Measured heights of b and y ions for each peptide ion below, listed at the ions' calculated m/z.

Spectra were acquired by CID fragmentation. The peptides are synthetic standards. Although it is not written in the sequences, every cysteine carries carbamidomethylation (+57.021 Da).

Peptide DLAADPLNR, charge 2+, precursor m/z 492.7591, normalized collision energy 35
175.1190(3) [y1]
229.1183(63) [b2]
289.1619(4) [y2]
300.1554(71) [b3]
307.6665(1) [y5^2]
343.1850(3) [y6^2]
371.1925(49) [b4]
378.7036(34) [y7^2]
435.2456(5) [y8^2]
486.2195(21) [b5]
499.2987(48) [y4]
614.3256(86) [y5]
685.3628(91) [y6]
696.3563(4) [b7]
756.3999(100) [y7]
810.3992(2) [b8]

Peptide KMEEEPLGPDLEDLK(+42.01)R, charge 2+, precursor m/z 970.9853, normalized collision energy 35
345.2245(2) [y2]
389.1853(4) [b3]
458.3085(15) [y3]
518.2279(2) [b4]
573.3355(7) [y4]
599.3273(1) [y10^2]
620.2999(1) [b11^2]
647.2705(20) [b5]
647.8537(11) [y11^2]
702.3781(6) [y5]
712.3750(3) [y12^2]
744.3232(3) [b6]
815.4622(30) [y6]
841.4176(2) [y14^2]
857.4073(16) [b7]
906.9379(3) [y15^2]
914.4288(14) [b8]
930.4891(4) [y7]
1027.5419(27) [y8]
1084.5634(39) [y9]
1126.5085(17) [b10]
1197.6473(7) [y10]
1239.5925(3) [b11]
1294.7002(100) [y11]
1368.6351(5) [b12]
1423.7427(7) [y12]
1483.6621(10) [b13]
1552.7853(6) [y13]
1596.7462(2) [b14]
1681.8279(4) [y14]
1766.8517(3) [b15]
1812.8684(2) [y15]

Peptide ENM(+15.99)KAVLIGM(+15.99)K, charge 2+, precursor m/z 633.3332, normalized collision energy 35
351.1697(38) [y3]
464.2537(25) [y4]
486.7628(6) [b9^2]
511.7905(19) [y9^2]
519.2231(12) [b4]
560.2805(38) [b10^2]
568.8120(100) [y10^2]
577.3378(44) [y5]
590.2603(12) [b5]
676.4062(25) [y6]
689.3287(12) [b6]
747.4433(50) [y7]
802.4128(12) [b7]
875.5383(19) [y8]
915.4968(25) [b8]
1022.5737(6) [y9]
1119.5537(25) [b10]
1136.6166(6) [y10]

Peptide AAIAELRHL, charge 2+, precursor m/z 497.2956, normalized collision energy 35
256.1656(18) [b3]
269.1608(11) [y2]
269.6766(2) [y4^2]
327.2027(8) [b4]
334.1979(3) [y5^2]
363.2189(2) [b7^2]
369.7165(36) [y6^2]
425.2619(24) [y3]
426.2585(100) [y7^2]
431.7483(50) [b8^2]
456.2453(10) [b5]
461.7771(22) [y8^2]
538.3460(40) [y4]
569.3293(3) [b6]
667.3886(44) [y5]
725.4304(31) [b7]
738.4257(64) [y6]
851.5098(9) [y7]
862.4894(7) [b8]

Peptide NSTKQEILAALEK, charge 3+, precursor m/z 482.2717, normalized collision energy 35
147.1128(1) [y1]
266.1605(3) [y5^2]
276.1554(3) [y2]
280.1454(1) [b5^2]
322.7025(25) [y6^2]
344.6667(9) [b6^2]
379.2445(13) [y7^2]
389.2395(14) [y3]
401.2087(73) [b7^2]
431.2249(7) [b4]
443.7658(20) [y8^2]
457.7507(97) [b8^2]
460.2766(34) [y4]
493.2693(9) [b9^2]
507.7951(2) [y9^2]
528.7878(8) [b10^2]
531.3137(89) [y5]
559.2834(4) [b5]
571.8426(9) [y10^2]
585.3299(8) [b11^2]
644.3978(100) [y6]
649.8512(6) [b12^2]
665.8824(3) [y12^2]
688.3260(17) [b6]
757.4818(6) [y7]
801.4101(17) [b7]
886.5244(2) [y8]
914.4942(2) [b8]

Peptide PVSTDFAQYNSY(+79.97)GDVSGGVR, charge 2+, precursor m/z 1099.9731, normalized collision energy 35
331.2088(2) [y3]
385.2082(2) [b4]
388.2303(8) [y4]
475.2623(28) [y5]
500.2351(18) [b5]
538.7241(2) [y10^2]
574.3307(44) [y6]
595.7455(3) [y11^2]
647.3035(15) [b6]
677.2772(1) [y12^2]
689.3577(16) [y7]
718.3406(8) [b7]
746.3792(49) [y8]
776.8250(2) [y14^2]
846.3992(24) [b8]
850.3593(7) [y15^2]
907.8727(2) [y16^2]
958.3965(2) [y17^2]
989.4088(21) [y9]
1001.9125(16) [y18^2]
1009.4625(19) [b9]
1051.4468(11) [y19^2]
1076.4408(47) [y10]
1123.5055(7) [b10]
1190.4838(60) [y11]
1210.5375(4) [b11]
1353.5471(100) [y12]
1453.5671(12) [b12]
1481.6057(10) [y13]
1510.5886(7) [b13]
1552.6428(78) [y14]
1625.6156(16) [b14]
1699.7112(52) [y15]
1724.6840(20) [b15]
1811.7159(3) [b16]
1814.7382(13) [y16]
1915.7858(5) [y17]

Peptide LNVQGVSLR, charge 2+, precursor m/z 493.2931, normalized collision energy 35
175.1190(4) [y1]
228.1343(68) [b2]
288.2030(8) [y2]
327.2027(31) [b3]
330.1954(2) [y6^2]
375.2350(54) [y3]
379.7296(17) [y7^2]
436.7511(16) [y8^2]
455.2613(24) [b4]
474.3035(12) [y4]
512.2827(2) [b5]
531.3250(100) [y5]
611.3511(15) [b6]
659.3835(82) [y6]
698.3832(2) [b7]
758.4519(79) [y7]
811.4672(3) [b8]
872.4948(5) [y8]

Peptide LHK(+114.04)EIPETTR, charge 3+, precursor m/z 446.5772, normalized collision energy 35
251.1503(4) [b2]
302.1585(100) [y5^2]
311.6690(2) [b4^2]
358.7005(8) [y6^2]
368.2110(64) [b5^2]
377.2143(8) [y3]
416.7374(9) [b6^2]
481.2587(3) [b7^2]
506.2569(8) [y4]
531.7825(1) [b8^2]
544.2908(5) [y8^2]
603.3097(45) [y5]
612.8202(2) [y9^2]
622.3307(4) [b4]
735.4148(29) [b5]

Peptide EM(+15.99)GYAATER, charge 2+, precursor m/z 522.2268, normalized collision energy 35
175.1190(4) [y1]
277.0853(4) [b2]
304.1616(18) [y2]
384.1878(1) [y7^2]
405.2092(76) [y3]
457.7055(6) [y8^2]
476.2463(79) [y4]
497.1701(4) [b4]
547.2834(100) [y5]
568.2072(2) [b5]
639.2443(2) [b6]
710.3468(5) [y6]
767.3682(35) [y7]
869.3345(1) [b8]
914.4036(3) [y8]

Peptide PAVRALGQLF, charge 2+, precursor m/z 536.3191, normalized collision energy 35
166.0863(9) [y1]
169.0972(3) [b2]
268.1656(3) [b3]
279.1703(36) [y2]
397.2376(100) [b8^2]
402.7400(1) [y7^2]
407.2289(3) [y3]
424.2667(8) [b4]
453.7796(78) [b9^2]
464.2504(12) [y4]
487.7927(4) [y9^2]
495.3038(7) [b5]
577.3344(3) [y5]
608.3879(48) [b6]
648.3715(4) [y6]
665.4093(12) [b7]
793.4679(89) [b8]
804.4727(6) [y7]
903.5411(7) [y8]
906.5519(19) [b9]
974.5782(3) [y9]

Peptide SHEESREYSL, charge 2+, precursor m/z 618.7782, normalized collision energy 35
219.1339(6) [y2]
225.0982(57) [b2]
354.1408(24) [b3]
363.6619(1) [b6^2]
382.1973(2) [y3]
428.1832(13) [b7^2]
483.1834(14) [b4]
509.7149(62) [b8^2]
511.2399(2) [y4]
553.2309(96) [b9^2]
570.2155(6) [b5]
575.2622(27) [y9^2]
667.3409(5) [y5]
726.3165(5) [b6]
754.3730(26) [y6]
855.3591(14) [b7]
883.4156(43) [y7]
1012.4582(100) [y8]
1018.4225(17) [b8]
1105.4545(3) [b9]

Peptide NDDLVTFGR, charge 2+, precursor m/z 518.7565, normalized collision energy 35
175.1190(1) [y1]
230.0771(15) [b2]
232.1404(8) [y2]
345.1041(16) [b3]
379.2088(17) [y3]
458.1881(41) [b4]
461.7351(1) [y8^2]
480.2565(100) [y4]
557.2566(55) [b5]
579.3250(63) [y5]
658.3043(9) [b6]
692.4090(18) [y6]
805.3727(5) [b7]
807.4359(29) [y7]
862.3941(2) [b8]
922.4629(1) [y8]

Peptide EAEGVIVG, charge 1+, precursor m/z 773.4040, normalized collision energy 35
330.1296(2) [b3]
387.1510(2) [b4]
444.2816(2) [y5]
486.2195(28) [b5]
573.3243(5) [y6]
599.3035(60) [b6]
644.3614(1) [y7]
698.3719(100) [b7]